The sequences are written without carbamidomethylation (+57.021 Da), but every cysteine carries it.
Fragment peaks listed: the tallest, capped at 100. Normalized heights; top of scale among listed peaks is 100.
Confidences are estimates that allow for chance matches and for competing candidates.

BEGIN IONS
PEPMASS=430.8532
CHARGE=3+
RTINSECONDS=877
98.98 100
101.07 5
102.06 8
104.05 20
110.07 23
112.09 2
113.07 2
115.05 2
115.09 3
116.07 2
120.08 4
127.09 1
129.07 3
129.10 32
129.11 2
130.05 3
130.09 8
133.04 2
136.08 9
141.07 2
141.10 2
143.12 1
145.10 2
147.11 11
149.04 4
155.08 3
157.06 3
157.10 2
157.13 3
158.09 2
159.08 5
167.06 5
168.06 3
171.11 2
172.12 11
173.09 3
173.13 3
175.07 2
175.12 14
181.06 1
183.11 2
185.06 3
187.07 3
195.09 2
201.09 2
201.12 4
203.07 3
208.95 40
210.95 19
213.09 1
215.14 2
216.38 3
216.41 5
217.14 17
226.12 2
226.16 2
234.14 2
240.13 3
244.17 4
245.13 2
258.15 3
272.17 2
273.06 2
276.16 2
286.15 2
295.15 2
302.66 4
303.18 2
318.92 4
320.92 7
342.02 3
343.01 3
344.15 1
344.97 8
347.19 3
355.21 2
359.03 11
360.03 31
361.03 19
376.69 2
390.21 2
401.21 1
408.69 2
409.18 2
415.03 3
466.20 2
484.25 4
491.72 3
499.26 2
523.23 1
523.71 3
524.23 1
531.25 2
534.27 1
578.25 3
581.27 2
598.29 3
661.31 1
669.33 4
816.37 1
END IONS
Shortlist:
1) MLDDM[+15.9949]ANHAEK | 99%
Modifications: oxidation on M5
Calculated mass: 1289.5380 Da
Precursor mass error: -0.2 ppm
Intensity explained: 26%
Interpreted peaks:
147.11  y1
276.16  y2
347.19  y3
484.25  y4
598.29  y5
669.33  y6
816.37  y7
408.69  y7²⁺
466.20  y8²⁺
523.71  y9²⁺
245.13  b2
129.10  y1-H2O
130.09  y1-NH3
258.15  y2-H2O
581.27  y5-NH3
376.69  y7-CH4SO²⁺
491.72  y9-CH4SO²⁺
217.14  a2
102.06  E immonium
104.05  M immonium
110.07  H immonium

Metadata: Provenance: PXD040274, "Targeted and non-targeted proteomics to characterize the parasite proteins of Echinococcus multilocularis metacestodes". Derived from Echinococcus multilocularis. The study characterises the proteome of in vitro grown Echinococcus multilocularis metacestodes, comparing vesicle tissue, vesicle fluid and conditioned culture medium, plus vesicle fluid from infected mice, and uses targeted proteomics to follow uptake of HA-tagged antigen B subunits. Sample conditions: material: metacestode vesicle tissue; method: nanoLC C18, Q Exactive, data-dependent label-free. For digestion, trypsin was used. Fragmentation: HCD.